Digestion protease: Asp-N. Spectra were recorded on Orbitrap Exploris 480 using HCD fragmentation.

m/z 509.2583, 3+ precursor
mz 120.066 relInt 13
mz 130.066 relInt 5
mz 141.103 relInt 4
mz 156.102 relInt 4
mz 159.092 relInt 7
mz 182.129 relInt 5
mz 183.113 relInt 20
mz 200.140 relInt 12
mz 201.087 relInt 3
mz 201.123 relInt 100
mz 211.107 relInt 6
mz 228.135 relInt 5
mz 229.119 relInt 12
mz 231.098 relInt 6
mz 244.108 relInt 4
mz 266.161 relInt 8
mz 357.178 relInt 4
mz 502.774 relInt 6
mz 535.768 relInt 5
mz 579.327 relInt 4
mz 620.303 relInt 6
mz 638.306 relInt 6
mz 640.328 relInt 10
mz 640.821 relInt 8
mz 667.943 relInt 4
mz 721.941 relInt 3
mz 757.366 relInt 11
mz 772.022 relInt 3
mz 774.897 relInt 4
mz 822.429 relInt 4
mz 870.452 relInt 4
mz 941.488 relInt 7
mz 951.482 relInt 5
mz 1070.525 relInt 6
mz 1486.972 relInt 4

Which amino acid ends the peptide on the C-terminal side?
The residue is threonine (T).

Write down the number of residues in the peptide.
Residue count: 13.

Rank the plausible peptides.
DLQVEALHKGWET (confident, 99%)

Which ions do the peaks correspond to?
m/z 120.07: y1
m/z 159.09: imm(W)
m/z 200.14: internal-QV-CO
m/z 201.09: internal-EA
m/z 201.12: a2
m/z 211.11: b2-H2O
m/z 228.14: internal-QV
m/z 229.12: b2
m/z 231.10: y2-H2O
m/z 244.11: internal-GW
m/z 266.16: internal-HK
m/z 357.18: b3
m/z 535.77: y9²⁺
m/z 620.30: y5
m/z 640.33: y11-H2O²⁺
m/z 640.82: y11-NH3²⁺
m/z 757.37: y6
m/z 870.45: y7
m/z 941.49: y8
m/z 1070.53: y9

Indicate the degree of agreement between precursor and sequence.
The calculated m/z is 509.2597, so the error is -2.7 ppm.